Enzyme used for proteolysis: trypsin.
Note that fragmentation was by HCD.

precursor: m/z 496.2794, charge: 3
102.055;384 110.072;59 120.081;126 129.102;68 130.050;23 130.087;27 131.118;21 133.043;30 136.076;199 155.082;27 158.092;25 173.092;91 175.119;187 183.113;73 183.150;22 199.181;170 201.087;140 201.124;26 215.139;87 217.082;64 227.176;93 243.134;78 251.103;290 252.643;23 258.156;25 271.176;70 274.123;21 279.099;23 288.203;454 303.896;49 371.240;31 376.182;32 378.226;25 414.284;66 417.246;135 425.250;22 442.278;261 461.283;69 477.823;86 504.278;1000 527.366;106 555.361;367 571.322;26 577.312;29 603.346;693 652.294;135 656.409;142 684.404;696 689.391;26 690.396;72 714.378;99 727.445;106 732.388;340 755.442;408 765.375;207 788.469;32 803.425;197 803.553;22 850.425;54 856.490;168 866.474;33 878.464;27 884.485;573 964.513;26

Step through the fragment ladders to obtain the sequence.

A precursor at m/z 496.2794 with charge 3+ means a neutral mass of 1485.816 Da.

y series | from C-terminus | start H2O + H+ (19.018):
y1 175.119: +156.101 = R
y2 288.203: +113.084 = L/I
y3 417.246: +129.043 = E
y4 504.278: +87.032 = S
y5 603.346: +99.068 = V
y6 732.388: +129.042 = E
y7 803.425: +71.037 = A
Subtracting the last y ion from MH+: 683.40 = a stretch of undetermined residues

b ions: N-terminus first, starting mass one proton (1.007):
b2 258.156: +257.149 = a gap that fits E + K, or R + T (order open)
b3 371.240: +113.084 = L/I
b4 442.278: +71.038 = A
b5 555.361: +113.083 = L/I
b6 684.404: +129.043 = E
b7 755.442: +71.038 = A
b8 884.485: +129.043 = E

Putting the steps together: [257.149 Da]LALEAEVSELR. This is not a full sequence. L = Leu or Ile.

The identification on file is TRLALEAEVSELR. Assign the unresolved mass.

257.149 = TR (calculated 257.149)
The peptide's calculated mass is 1485.815 Da.

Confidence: 99%
Matched peaks:
m/z 102.055: imm(E)
m/z 158.092: y_1-NH3
m/z 173.092: internal EA-CO
m/z 175.119: y_1
m/z 201.087: internal EA
m/z 215.139: internal LE-CO
m/z 217.082: internal SE
m/z 243.134: internal LE
m/z 252.643: y_4^2
m/z 258.156: b_2
m/z 271.176: y_2-NH3
m/z 288.203: y_2
m/z 371.240: b_3
m/z 378.226: b_7^2
m/z 414.284: a_4
m/z 417.246: y_3
m/z 425.250: b_4-NH3
m/z 442.278: b_4
m/z 504.278: y_4
m/z 527.366: a_5
m/z 555.361: b_5
m/z 603.346: y_5
m/z 656.409: a_6
m/z 684.404: b_6
m/z 714.378: y_6-H2O
m/z 727.445: a_7
m/z 732.388: y_6
m/z 755.442: b_7
m/z 803.425: y_7
m/z 856.490: a_8
m/z 866.474: b_8-H2O
m/z 884.485: b_8